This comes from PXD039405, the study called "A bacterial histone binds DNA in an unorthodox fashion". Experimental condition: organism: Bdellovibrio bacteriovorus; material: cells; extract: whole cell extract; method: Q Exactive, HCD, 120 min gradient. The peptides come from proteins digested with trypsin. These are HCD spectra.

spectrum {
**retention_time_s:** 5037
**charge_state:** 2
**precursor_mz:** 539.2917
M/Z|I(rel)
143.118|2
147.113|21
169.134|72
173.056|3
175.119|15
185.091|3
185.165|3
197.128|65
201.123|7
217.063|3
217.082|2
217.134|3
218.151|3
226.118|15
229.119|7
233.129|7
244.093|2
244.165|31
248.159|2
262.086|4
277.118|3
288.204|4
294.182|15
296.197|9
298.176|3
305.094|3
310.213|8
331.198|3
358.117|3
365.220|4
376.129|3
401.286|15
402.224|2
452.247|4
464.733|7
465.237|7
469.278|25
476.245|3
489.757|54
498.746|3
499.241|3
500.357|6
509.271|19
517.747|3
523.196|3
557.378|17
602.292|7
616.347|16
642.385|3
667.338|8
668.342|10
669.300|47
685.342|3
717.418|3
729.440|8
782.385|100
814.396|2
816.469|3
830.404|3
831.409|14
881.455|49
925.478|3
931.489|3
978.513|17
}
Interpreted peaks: 147.113: y1 +K; 294.182: y2 +F; 365.220: y3 +A; 452.247: y4 +S; 509.271: y5 +G; 669.300: y6 +C[+57.0215]; 782.385: y7 +L; 881.455: y8 +V; 978.513: y9 +P; 489.757: y9++; 197.128: b2 +VP; 296.197: b3 +V; 169.134: a2; 305.094: int(C[+57.0215]GS); 310.213: int(PVL); 376.129: int(C[+57.0215]GSA)
Sequences that fit:
- VPVLC[+57.0215]GSAFK, probability 99%
Error: -0.0 ppm; Intensity explained: 61%; Cleavages seen: 9 of 9; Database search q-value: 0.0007; Source protein: Elongation factor G 2 (fusA2, Q6MP77); Neutral mass: 1076.569 Da; Residues the ladder does not order: none